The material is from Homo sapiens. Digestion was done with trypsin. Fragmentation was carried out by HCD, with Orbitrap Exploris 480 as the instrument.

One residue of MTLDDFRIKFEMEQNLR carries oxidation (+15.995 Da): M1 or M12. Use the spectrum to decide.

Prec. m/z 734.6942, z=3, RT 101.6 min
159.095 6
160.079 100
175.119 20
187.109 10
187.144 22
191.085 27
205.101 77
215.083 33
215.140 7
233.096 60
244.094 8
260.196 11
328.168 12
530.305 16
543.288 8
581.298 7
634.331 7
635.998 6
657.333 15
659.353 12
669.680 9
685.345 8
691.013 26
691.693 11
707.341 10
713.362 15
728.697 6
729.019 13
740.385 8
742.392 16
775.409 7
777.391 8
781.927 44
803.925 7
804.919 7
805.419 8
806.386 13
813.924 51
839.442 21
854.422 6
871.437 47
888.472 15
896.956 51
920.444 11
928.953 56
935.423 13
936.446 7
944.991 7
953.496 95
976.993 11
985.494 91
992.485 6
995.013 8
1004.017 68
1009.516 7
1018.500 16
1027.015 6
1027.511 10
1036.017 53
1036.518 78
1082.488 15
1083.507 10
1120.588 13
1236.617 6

A modification at M12 accounts for b2 at 233.096, y14(2+) at 928.953 and y15(2+) at 985.494, whereas one at M1 does not. The modification is placed on M12, which gives MTLDDFRIKFEM[+15.9949]EQNLR.

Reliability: 99%
Ions assigned: {"y1": 175.119, "internal TL-CO": 187.144, "a2": 205.101, "b2-H2O": 215.083, "internal TL": 215.140, "b2": 233.096, "b3-H2O": 328.168, "y4": 530.305, "b10(2+)": 634.331, "y15(3+)": 657.333, "y5": 659.353, "y16(3+)": 691.013, "prec-CH4SO(3+)": 713.362, "prec-H2O(3+)": 728.697, "prec-NH3(3+)": 729.019, "y11(2+)": 740.385, "y12-CH4SO(2+)": 781.927, "y12-H2O(2+)": 804.919, "y12-NH3(2+)": 805.419, "y6": 806.386, "y12(2+)": 813.924, "y13-CH4SO(2+)": 839.442, "y13(2+)": 871.437, "y14-CH4SO(2+)": 896.956, "y14-NH3(2+)": 920.444, "y14(2+)": 928.953, "y7": 935.423, "y15-CH4SO(2+)": 953.496, "y15-NH3(2+)": 976.993, "y15(2+)": 985.494, "b8": 992.485, "y16-CH4SO(2+)": 1004.017, "y8-CH4SO": 1018.500, "y16-H2O(2+)": 1027.015, "y16-NH3(2+)": 1027.511, "y16(2+)": 1036.017, "y16(2+) isotope": 1036.518, "y8": 1082.488, "b9": 1120.588}